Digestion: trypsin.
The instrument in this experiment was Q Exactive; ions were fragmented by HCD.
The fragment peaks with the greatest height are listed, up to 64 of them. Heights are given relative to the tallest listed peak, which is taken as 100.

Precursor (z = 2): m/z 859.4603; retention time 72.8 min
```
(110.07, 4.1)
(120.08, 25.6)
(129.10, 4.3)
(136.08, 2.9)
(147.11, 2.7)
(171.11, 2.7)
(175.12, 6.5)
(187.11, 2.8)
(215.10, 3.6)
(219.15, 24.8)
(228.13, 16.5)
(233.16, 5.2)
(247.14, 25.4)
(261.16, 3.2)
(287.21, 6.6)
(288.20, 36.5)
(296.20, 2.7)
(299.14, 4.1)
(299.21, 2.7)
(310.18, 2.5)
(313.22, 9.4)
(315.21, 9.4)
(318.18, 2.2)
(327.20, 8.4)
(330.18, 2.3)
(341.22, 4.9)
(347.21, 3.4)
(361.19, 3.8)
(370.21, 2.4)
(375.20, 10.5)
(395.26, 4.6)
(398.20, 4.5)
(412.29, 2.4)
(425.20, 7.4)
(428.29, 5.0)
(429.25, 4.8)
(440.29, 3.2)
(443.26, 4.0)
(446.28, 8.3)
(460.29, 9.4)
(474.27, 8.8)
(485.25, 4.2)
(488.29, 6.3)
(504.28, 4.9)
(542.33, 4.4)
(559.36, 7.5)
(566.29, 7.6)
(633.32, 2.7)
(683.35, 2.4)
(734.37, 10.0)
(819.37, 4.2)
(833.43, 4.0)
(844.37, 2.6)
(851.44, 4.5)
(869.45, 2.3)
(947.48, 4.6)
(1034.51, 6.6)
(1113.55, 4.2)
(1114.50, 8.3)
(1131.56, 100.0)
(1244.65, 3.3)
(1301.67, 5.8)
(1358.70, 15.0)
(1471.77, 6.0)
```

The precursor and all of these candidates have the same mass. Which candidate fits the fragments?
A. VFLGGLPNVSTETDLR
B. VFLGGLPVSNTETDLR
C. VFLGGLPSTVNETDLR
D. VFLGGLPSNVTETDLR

D
Match counts for b and y ions: 14 for A, 14 for B, 14 for C and 16 for D.

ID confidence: almost certain
Fragment assignments:
- Imm-F, 120.08
- internal-LG, 171.11
- y1, 175.12
- a2, 219.15
- internal-LGG, 228.13
- internal-FL-CO, 233.16
- b2, 247.14
- internal-FL, 261.16
- y2, 288.20
- internal-PSN, 299.14
- internal-FLG, 318.18
- internal-LGGL, 341.22
- internal-FLGG, 375.20
- internal-PSNV, 398.20
- a5, 446.28
- b5, 474.27
- y4, 504.28
- y10²⁺, 566.29
- y5, 633.32
- y6, 734.37
- y7, 833.43
- y8, 947.48
- y9, 1034.51
- y10-H2O, 1113.55
- y10, 1131.56
- y11, 1244.65
- y12, 1301.67
- y13, 1358.70
- y14, 1471.77